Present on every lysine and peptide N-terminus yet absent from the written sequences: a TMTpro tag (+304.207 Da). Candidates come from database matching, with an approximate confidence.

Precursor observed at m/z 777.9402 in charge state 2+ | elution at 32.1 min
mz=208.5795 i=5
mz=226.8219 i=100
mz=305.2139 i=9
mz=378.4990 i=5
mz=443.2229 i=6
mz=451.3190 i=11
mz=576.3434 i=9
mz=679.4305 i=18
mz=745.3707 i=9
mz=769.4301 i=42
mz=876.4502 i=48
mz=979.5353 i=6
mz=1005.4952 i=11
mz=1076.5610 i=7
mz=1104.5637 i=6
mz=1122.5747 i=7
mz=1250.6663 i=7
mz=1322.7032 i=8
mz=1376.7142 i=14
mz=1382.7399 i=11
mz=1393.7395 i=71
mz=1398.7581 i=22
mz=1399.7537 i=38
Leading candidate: RDANDEVK (confidence 0.95)
Mods: only the fixed ones | Chemical formula: C53[13C]14H113N15[15N]4O22 | Precursor mass error: -0.0 ppm | Bond coverage: 4 of 7 | From protein: Ribosome-recycling factor (frr, P61302) | Residues: 134-141 | Residues whose order the peaks leave open: R1-D2, A3-D5
Peaks accounted for: 876.4502 [b5]; 769.4301 [p-NH3^2]; 679.4305 [y3]; 451.3190 [y1]; 1005.4952 [b6]; 305.2139 [cleaved tag]; 576.3434 [b2]; 1076.5610 [y7-H2O]; 1104.5637 [b7]; 979.5353 [y6]

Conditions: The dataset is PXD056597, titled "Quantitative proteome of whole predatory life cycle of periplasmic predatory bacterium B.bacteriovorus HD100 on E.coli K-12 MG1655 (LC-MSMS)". Sample: Bdellovibrio bacteriovorus HD100. Sample details: strain: HD100 and K-12 MG1655; material: cell pellet; genotype: wild type; medium: Ca/HEPES buffer. Peptides were produced with trypsin as the protease. The mass spectrometer used for acquisition was Orbitrap Fusion Lumos.